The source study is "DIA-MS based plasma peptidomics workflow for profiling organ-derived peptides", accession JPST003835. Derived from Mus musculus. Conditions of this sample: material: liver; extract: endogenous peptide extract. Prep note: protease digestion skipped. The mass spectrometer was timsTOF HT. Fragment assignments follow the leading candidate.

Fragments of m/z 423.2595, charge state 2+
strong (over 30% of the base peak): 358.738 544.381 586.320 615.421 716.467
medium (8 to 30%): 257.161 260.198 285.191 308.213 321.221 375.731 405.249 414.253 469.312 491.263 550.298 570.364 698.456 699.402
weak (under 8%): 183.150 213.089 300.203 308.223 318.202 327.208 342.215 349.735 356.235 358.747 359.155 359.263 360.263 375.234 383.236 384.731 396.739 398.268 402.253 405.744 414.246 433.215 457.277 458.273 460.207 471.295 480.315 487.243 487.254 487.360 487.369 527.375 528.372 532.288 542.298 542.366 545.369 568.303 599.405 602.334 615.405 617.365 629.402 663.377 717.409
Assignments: y2 260.20 | y3 359.26 | y4 487.36 | y5 544.38 | y6 615.42 | y6 2+ 308.21 | y7 716.47 | y7 2+ 358.74 | b4 359.16 | b5 487.25 | b6 586.32 | b7 699.40 | y7-H2O 698.46 | y7-H2O 2+ 349.74 | b2-H2O 213.09 | b6-H2O 568.30 | precursor-H2O 2+ 414.25 | AGK internal 257.16 | GKV internal 285.19
Best match: [Acetyl]-STAGKVIK (confident, 99%)
Modifications: acetylation on the N-terminus
Formula: C37H68N10O12
Precursor mass error: +3.1 ppm
Cleavages seen: 7 of 7
Source protein: Alcohol dehydrogenase 1 (Adh1, P00329)
Position in protein: 2-9
Organism: Mus musculus
Precursor neutral mass: 844.504 Da
Residues whose order the peaks leave open: none